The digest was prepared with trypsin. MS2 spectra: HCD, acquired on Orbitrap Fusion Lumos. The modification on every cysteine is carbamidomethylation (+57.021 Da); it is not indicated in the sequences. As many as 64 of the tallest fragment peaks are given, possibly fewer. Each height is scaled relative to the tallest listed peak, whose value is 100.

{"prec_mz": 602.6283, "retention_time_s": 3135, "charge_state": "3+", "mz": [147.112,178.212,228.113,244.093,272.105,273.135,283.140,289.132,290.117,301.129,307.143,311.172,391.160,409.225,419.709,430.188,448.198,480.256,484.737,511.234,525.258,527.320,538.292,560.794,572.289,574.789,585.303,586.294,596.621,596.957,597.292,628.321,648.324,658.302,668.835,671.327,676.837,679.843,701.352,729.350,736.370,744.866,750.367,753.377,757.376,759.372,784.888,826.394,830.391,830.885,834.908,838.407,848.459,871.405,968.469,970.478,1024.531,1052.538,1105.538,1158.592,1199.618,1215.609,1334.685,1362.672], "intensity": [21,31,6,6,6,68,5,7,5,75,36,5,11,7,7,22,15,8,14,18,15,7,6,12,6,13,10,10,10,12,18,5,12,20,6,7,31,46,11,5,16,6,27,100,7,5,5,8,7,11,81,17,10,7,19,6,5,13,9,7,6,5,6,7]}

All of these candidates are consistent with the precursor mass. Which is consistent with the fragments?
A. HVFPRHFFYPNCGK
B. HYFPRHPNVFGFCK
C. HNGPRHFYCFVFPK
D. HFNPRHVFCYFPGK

Select B (HYFPRHPNVFGFCK). How many b and y ions match? 3 for A, 22 for B, 3 for C and 3 for D.

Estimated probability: 99%
Peak annotations:
753.38 → y12++
834.91 → y13++
301.13 → b2+
273.14 → a2+
679.84 → y11++
307.14 → y2+
676.84 → b11++
750.37 → b12++
430.19 → b3-H2O+
147.11 → y1+
658.30 → y5+
968.47 → y8+
511.23 → y4+
597.29 → precursor-NH3+++ M+1
838.41 → b6+
448.20 → b3+
525.26 → b8++
484.74 → y8++
574.79 → b9++
596.96 → precursor-NH3+++
648.32 → b10++
701.35 → b5+
596.62 → precursor-H2O+++
826.39 → y13-NH3++
830.39 → b13++
757.38 → y6+
671.33 → y11-NH3++
871.41 → y7+
419.71 → b6++
289.13 → y2-H2O+
538.29 → int. FPRH
744.87 → y12-NH3++
311.17 → int. PNV
290.12 → y2-NH3+